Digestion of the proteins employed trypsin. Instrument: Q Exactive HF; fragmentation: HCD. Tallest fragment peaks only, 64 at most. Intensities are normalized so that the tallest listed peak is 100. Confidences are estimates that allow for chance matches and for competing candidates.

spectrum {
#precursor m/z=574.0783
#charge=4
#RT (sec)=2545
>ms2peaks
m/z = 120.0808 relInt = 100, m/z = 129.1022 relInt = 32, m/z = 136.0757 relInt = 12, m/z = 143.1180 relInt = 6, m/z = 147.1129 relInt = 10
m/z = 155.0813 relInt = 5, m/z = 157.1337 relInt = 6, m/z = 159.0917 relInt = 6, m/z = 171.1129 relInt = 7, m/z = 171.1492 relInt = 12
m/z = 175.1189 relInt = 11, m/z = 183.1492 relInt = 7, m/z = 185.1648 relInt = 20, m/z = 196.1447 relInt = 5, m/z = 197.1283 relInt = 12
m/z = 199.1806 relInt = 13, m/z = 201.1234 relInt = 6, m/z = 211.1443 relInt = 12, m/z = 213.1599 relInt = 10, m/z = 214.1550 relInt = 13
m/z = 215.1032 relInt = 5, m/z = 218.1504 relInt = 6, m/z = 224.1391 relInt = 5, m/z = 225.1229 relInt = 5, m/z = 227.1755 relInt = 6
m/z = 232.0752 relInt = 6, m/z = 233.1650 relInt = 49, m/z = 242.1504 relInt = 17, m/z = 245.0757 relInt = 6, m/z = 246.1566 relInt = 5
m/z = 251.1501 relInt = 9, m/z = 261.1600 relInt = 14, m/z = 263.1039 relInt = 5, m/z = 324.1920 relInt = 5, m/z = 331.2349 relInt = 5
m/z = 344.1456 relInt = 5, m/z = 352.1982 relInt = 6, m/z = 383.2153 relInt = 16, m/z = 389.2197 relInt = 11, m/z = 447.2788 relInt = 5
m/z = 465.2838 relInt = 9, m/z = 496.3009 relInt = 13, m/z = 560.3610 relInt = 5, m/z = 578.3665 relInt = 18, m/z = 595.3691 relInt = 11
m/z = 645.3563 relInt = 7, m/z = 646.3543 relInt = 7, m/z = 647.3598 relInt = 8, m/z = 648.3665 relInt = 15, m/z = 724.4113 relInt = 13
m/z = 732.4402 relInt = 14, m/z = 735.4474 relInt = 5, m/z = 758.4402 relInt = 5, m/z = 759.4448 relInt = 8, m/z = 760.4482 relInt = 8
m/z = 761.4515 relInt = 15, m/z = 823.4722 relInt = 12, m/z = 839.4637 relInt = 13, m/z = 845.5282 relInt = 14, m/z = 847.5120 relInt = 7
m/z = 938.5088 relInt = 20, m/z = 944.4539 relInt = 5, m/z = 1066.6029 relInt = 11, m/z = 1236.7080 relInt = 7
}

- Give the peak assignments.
  120.08 (imm. F), 175.12 (y1), 233.17 (a2), 246.16 (y2), 261.16 (b2), 344.15 (internal VDE), 383.22 (y3), 389.22 (b3), 496.30 (y4), 595.37 (y5), 724.41 (y6), 823.47 (y7), 938.51 (y8), 1066.60 (y9), 1236.71 (y11)

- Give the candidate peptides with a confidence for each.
  FLQLVVDELGLKDVEVIHAR
ID confidence: very strong, 99%
Apparently also in the isolation window: LHTIIPGLIIANELAK, charge 3, m/z 572.68; its peaks: 147.11 (y1), 218.15 (y2), 251.15 (b2), 331.23 (y3), 352.20 (b3), 465.28 (b4), 578.37 (b5), 645.36 (y6), 732.44 (b7), 758.44 (y7), 845.53 (b8)